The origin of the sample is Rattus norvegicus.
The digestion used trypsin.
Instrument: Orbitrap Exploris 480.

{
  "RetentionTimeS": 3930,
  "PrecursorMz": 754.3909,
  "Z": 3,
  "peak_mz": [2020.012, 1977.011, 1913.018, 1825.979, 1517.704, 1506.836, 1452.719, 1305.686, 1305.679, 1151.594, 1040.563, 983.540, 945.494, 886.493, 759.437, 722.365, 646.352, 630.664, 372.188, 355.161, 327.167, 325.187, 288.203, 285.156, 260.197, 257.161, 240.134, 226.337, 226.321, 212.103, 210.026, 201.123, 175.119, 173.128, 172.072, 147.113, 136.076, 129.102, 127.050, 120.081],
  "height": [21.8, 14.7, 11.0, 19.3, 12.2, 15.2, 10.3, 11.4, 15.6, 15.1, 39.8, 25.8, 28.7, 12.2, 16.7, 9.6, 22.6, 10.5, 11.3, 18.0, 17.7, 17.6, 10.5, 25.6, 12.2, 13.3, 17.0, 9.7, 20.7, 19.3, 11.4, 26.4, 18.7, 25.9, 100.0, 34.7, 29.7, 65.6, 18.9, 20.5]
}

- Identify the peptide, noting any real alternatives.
  GNLSPNLLM[Oxidation]HQGPPDTAELIK 0.99

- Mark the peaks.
  129.102: y1-18, 147.113: y1, 172.072: b2, 173.128: LS-28 internal, 201.123: LS internal, 212.103: PN internal, 257.161: a3, 260.197: y2, 285.156: b3, 325.187: PNL internal, 355.161: b4-17, 372.188: b4, 722.365: PNLLM[Oxidation]H internal, 886.493: y8, 945.494: y17^2, 983.540: y9, 1040.563: y10, 1151.594: y11-17, 1305.679: y12, 1452.719: y13, 1825.979: y17-64, 1913.018: y18-64, 1977.011: y18